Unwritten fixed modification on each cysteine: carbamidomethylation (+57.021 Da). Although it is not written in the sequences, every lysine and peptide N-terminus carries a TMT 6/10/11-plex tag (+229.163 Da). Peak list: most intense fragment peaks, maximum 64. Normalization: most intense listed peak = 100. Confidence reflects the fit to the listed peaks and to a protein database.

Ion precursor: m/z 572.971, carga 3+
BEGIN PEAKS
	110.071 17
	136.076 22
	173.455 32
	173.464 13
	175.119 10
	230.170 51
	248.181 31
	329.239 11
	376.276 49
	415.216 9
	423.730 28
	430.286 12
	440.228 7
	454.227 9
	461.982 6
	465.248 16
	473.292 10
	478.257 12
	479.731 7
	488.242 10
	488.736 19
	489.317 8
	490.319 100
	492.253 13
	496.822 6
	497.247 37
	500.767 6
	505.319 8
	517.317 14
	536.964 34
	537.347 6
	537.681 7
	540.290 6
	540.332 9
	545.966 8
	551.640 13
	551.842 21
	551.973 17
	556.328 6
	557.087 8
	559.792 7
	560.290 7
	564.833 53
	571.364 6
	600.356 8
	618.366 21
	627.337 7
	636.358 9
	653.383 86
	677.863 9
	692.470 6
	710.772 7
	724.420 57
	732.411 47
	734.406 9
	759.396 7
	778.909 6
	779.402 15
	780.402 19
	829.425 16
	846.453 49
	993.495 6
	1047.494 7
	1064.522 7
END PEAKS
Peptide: VTSTNNM(ox)AYNK (near certain, 99%)
Mods: oxidation on M7
Elemental formula: C67[13C]8H123N17[15N]2O24S
Calculated mass: 1715.8918 Da
Explained intensity: 52%
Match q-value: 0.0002
Source protein: PDZ and LIM domain protein 5 (PDLIM5, Q96HC4)
Precursor neutral mass: 1715.891 Da
Order taken from the database: none
Fragment ions: 136.076 (immonium Y) | 230.170 (intact tag) | 329.239 (b1) | 376.276 (y1) | 430.286 (b2) | 473.292 (y2-NH3) | 490.319 (y2) | 517.317 (b3) | 551.640 (parent-CH4SO^3+) | 551.973 (parent-CH4SO^3+ iso1) | 600.356 (b4-H2O) | 618.366 (b4) | 636.358 (y3-NH3) | 653.383 (y3) | 724.420 (y4) | 732.411 (b5) | 829.425 (b6-NH3) | 846.453 (b6) | 993.495 (b7) | 1047.494 (b8-NH3) | 1064.522 (b8)

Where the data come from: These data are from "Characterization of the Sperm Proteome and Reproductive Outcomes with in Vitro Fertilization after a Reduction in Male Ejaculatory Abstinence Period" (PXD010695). Sample species: Homo sapiens. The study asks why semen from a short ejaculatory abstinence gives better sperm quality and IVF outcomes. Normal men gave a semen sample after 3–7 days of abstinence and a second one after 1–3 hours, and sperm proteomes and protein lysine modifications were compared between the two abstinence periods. The sample: material: sperm from semen; clinical group: normal. Digestion was done with trypsin. Run on Orbitrap Fusion, fragmented with HCD.